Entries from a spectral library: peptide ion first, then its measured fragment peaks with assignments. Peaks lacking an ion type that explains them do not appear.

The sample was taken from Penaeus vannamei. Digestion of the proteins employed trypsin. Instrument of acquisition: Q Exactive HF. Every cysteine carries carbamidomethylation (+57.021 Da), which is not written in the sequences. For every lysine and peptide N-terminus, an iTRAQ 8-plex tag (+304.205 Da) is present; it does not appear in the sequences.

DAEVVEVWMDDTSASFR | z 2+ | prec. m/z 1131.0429
112.087: 3% immonium R-NH3
158.092: 6% y1-NH3
159.091: 6% immonium W
175.119: 24% y1
229.118: 3% int(EV)
305.160: 5% y2-NH3
322.186: 6% y2
392.191: 5% y3-NH3
409.219: 5% y3
420.232: 100% b1
463.280: 7% a2
480.256: 5% y4
491.269: 26% b2
567.290: 5% y5
592.317: 16% a3
620.312: 81% b3
650.323: 3% y6-H2O
668.335: 55% y6
691.386: 10% a4
719.381: 44% b4
766.333: 3% y7-NH3
783.363: 35% y7
818.447: 22% b5
898.392: 7% y8
947.492: 29% b6
1029.426: 10% y9
1046.562: 18% b7
1122.512: 3% precursor-NH3++
1215.507: 20% y10
1314.575: 11% y11
1443.618: 14% y12
1542.687: 14% y13
1641.749: 9% y14
1770.778: 4% y15
1841.831: 10% y16
Confidence: 99%

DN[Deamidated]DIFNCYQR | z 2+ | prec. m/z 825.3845
112.087: 16% immonium R-NH3
136.075: 26% immonium Y
175.119: 93% y1
420.236: 100% b1
535.256: 62% b2
763.368: 14% b4
1000.460: 41% y7
1115.491: 60% y8
1230.513: 30% y9
1347.555: 16% b8
Confidence: 98%

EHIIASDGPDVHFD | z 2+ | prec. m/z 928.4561
110.071: 100% immonium H
305.207: 17% whole tag
418.171: 41% y3
434.246: 52% b1
543.310: 10% a2
571.309: 47% b2
670.338: 29% b10++
684.388: 37% b3
729.312: 10% y6
786.338: 16% y7
797.479: 26% b4
1070.563: 18% b7
1339.668: 17% b10
1438.721: 12% b11
Confidence: 99%

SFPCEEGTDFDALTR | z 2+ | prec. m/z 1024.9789
175.118: 26% y1
258.160: 14% y2-H2O
259.139: 8% y2-NH3
364.241: 8% a1
392.237: 100% b1
460.286: 73% y4
511.310: 26% a2
521.293: 19% b2-H2O
539.305: 29% b2
722.382: 35% y6
995.460: 12% y9
1124.514: 7% y10
1510.649: 30% y13
Confidence: 99%